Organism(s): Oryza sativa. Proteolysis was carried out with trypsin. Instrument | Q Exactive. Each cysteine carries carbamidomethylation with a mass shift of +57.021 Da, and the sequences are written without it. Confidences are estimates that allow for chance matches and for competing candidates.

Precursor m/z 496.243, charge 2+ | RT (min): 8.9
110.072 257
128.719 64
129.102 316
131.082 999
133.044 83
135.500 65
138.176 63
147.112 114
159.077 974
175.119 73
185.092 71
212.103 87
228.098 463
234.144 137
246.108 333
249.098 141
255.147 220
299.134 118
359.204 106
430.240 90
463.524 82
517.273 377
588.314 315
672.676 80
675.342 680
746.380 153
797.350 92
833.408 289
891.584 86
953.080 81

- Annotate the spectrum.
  {"131.082": "a2", "159.077": "b2", "175.119": "y1", "185.092": "internal SP", "228.098": "b3-H2O", "246.108": "b3", "255.147": "y2-NH3", "299.134": "b4-H2O", "359.204": "y3", "430.240": "y4", "517.273": "y5", "588.314": "y6", "675.342": "y7", "746.380": "y8", "833.408": "y9"}

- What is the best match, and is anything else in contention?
  SASASASASPR
Assignment confidence: secure

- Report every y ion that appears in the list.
  y1, y3, y4, y5, y6, y7, y8 and y9.

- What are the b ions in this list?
  b2 and b3.

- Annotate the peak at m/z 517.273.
  m/z 517.273: y5, the last 5 residues (SASPR), charge 1+.

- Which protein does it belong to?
  Os05g0346100 protein (Os05g0346100, B9FP09), residues 88 to 98.